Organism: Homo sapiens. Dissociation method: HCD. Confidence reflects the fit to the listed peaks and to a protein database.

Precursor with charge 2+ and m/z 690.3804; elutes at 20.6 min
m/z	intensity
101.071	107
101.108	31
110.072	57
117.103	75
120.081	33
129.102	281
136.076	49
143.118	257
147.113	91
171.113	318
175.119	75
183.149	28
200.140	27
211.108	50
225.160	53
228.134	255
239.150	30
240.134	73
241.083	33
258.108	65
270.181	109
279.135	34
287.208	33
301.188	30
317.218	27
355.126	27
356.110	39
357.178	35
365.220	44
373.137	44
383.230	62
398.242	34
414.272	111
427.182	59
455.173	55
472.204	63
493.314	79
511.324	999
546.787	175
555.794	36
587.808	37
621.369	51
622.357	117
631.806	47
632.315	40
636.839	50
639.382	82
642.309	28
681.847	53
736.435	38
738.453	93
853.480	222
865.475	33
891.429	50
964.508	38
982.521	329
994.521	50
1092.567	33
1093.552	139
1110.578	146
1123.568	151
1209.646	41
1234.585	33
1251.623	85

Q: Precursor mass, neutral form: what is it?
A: 1378.746 Da [(m/z − 1.00728) × 2].

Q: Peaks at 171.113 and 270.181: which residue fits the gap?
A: Gap 99.068: valine (V), residue mass 99.068.

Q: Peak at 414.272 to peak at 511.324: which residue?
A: Observed 97.052, residue mass 97.053, matched to proline (P).

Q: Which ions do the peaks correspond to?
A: 147.113 is y_1 +K, 317.218 is y_3 +GL, 414.272 is y_4 +P, 511.324 is y_5 +P, 639.382 is y_6 +Q, 738.453 is y_7 +V, 853.480 is y_8 +D, 982.521 is y_9 +E, 1110.578 is y_10 +Q, 555.794 is y_10 2+, 1209.646 is y_11 +V, 171.113 is b_2 +GI, 270.181 is b_3 +V, 398.242 is b_4 +Q, 642.309 is b_6 +ED, 129.102 is y_1-H2O, 622.357 is y_6-NH3, 964.508 is y_9-H2O, 1092.567 is y_10-H2O, 1093.552 is y_10-NH3, 546.787 is y_10-H2O 2+, 143.118 is a_2, 200.140 is internal VQ-CO, 228.134 is internal VQ, 258.108 is internal QE, 355.126 is internal QED-H2O, 357.178 is internal VQE, 365.220 is internal PPGL, 373.137 is internal QED, 472.204 is internal VQED, 101.071 is imm Q, 101.108 is imm K

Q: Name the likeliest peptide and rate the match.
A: {"GIVQEDVQPPGLK": "99%"}